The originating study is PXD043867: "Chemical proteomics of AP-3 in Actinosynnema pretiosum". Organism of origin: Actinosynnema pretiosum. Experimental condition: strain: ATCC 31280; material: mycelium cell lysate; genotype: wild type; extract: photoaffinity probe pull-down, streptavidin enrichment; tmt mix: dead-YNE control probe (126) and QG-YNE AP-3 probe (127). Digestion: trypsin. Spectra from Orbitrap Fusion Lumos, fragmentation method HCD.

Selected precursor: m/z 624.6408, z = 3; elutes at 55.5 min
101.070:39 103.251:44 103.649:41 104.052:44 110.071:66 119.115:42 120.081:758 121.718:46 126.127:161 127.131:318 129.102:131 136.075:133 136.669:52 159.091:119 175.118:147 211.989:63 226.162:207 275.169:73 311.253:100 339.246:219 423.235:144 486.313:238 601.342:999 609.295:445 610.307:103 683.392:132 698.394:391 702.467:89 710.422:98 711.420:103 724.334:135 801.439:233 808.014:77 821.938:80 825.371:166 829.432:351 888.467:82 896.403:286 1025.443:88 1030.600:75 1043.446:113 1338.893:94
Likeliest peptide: PKLFDPMFATDGETFR
Chance of being right: 99%
Modifications: none; Molecular formula: C86H126N20O25S; Theoretical neutral mass: 1870.8924 Da; Matched intensity: 59%; From protein: ABC transporter substrate-binding protein (KCV87_19495, A0AA45R1I7); Species: Actinosynnema pretiosum; Precursor neutral mass: 1870.901 Da; Cleavage: one end was not made by the enzyme; Residues the ladder does not order: P1-F4, G12-E13, T14-F15
Labelled peaks: 104.052 -> imm. M; 120.081 -> imm. F; 175.118 -> y1; 423.235 -> y3; 486.313 -> b4; 601.342 -> b5; 609.295 -> y5; 698.394 -> b6; 724.334 -> y6; 801.439 -> a7; 825.371 -> y7; 829.432 -> b7; 896.403 -> y8